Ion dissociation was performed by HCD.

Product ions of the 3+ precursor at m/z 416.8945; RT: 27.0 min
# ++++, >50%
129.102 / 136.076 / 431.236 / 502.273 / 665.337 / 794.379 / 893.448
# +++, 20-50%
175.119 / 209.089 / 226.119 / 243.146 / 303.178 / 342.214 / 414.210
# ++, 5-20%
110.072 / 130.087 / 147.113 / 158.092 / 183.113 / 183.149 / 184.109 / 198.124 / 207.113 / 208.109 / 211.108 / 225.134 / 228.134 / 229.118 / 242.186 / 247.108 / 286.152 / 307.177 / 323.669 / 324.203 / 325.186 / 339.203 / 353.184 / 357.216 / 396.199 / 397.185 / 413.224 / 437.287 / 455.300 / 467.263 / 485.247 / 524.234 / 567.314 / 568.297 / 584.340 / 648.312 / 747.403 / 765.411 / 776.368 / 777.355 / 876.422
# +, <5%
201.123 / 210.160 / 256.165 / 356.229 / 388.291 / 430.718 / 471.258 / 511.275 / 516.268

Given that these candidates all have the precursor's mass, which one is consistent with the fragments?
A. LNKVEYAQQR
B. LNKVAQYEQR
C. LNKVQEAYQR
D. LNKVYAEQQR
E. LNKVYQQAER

It's A: LNKVEYAQQR.

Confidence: 99%
Peak labels:
136.08  imm Y
158.09  y1-NH3
175.12  y1
201.12  int VE-CO
211.11  b2-NH3
228.13  b2
229.12  int VE
243.15  int NK
286.15  y2-NH3
303.18  y2
339.20  b3-NH3
342.21  int NKV
356.23  b3
357.22  int KVE
413.22  y3-H2O
414.21  y3-NH3
431.24  y3
437.29  b4-H2O
455.30  b4
471.26  int NKVE
485.25  y4-NH3
502.27  y4
511.28  y8++
567.31  b5-NH3
568.30  y9++
584.34  b5
648.31  y5-NH3
665.34  y5
747.40  b6
776.37  y6-H2O
777.36  y6-NH3
794.38  y6
876.42  y7-NH3
893.45  y7